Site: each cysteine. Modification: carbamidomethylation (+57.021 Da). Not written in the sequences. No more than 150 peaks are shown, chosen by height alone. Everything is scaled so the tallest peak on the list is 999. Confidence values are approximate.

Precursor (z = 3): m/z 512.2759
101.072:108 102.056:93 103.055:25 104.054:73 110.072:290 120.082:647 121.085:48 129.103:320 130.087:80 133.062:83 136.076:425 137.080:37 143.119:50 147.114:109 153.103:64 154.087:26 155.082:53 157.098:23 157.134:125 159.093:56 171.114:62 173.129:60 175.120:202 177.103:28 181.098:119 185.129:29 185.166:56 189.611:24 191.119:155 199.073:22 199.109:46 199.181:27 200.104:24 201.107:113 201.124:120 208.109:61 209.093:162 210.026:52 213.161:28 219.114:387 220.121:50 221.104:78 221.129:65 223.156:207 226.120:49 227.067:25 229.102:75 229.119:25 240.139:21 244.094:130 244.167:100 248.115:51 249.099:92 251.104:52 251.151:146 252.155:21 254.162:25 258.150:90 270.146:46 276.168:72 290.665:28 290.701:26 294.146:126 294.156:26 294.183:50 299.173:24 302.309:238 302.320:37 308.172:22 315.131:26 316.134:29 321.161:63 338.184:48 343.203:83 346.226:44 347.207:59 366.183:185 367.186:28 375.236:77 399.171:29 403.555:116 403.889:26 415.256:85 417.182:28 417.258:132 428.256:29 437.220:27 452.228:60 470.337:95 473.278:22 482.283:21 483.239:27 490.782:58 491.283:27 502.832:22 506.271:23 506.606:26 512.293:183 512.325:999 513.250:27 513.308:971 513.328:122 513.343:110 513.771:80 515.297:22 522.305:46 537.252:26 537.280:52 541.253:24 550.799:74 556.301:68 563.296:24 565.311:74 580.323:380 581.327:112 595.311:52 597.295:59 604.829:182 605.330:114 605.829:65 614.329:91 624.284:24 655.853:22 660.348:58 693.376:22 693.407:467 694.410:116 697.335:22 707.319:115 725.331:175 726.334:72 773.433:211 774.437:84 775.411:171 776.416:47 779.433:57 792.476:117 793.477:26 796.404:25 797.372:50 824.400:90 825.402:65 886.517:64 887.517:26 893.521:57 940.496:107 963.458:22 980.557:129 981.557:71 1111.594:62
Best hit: QPTPMSTVLYNRK
ID confidence: 0.99
Other candidates: -
PTMs: none | Elemental formula: C67H111N19O20S | Error: +5.5 ppm | Intensity explained: 31% | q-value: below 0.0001 | From protein: NudC domain-containing protein 1 (NUDCD1, A0A3Q1N2D0) | Residues: 591-603 | Neutral mass: 1533.806 Da
Peak labels: 147.114 y1+ +K; 417.258 y3+ +NR; 580.323 y4+ +Y; 290.665 y4++; 693.407 y5+ +L; 347.207 y5++; 792.476 y6+ +V; 893.521 y7+ +T; 980.557 y8+ +S; 490.782 y8++; 1111.594 y9+ +M; 556.301 y9++; 604.829 y10++ +P; 403.555 y10+++; 226.120 b2+ +QP; 129.103 y1-H2O+; 130.087 y1-NH3+; 563.296 y4-NH3+; 208.109 b2-H2O+; 209.093 b2-NH3+; 537.252 b5-H2O+; 624.284 b6-H2O+; 725.331 b7-H2O+; 824.400 b8-H2O+; 101.072 a1+; 299.173 a3+; 506.271 parent-H2O+++; 316.134 int. PMS; 417.182 int. TPMS; 104.054 imm. M; 136.076 imm. Y; 137.080 imm. Y iso1; 403.889 y10+++ iso1; 491.283 y8++ iso1; 506.606 parent-H2O+++ iso1; 581.327 y4+ iso1; 605.330 y10++ iso1; 605.829 y10++ iso2; 694.410 y5+ iso1; 726.334 b7-H2O+ iso1; 793.477 y6+ iso1; 825.402 b8-H2O+ iso1; 981.557 y8+ iso1

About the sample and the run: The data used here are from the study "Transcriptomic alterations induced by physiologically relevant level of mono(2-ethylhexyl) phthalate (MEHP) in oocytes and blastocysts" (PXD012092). Sampled organism(s): Bos taurus. Pooled oocytes lysed in 8 M urea, reduced, alkylated, trypsin digested, desalted on Oasis HLB; nanoAcquity UPLC with a T3 HSS C18 column and a 155 min gradient; Q Exactive HF, DDA Top20. Recorded for this sample: material: in vitro matured oocytes (pool of 200). Proteolysis was carried out with trypsin.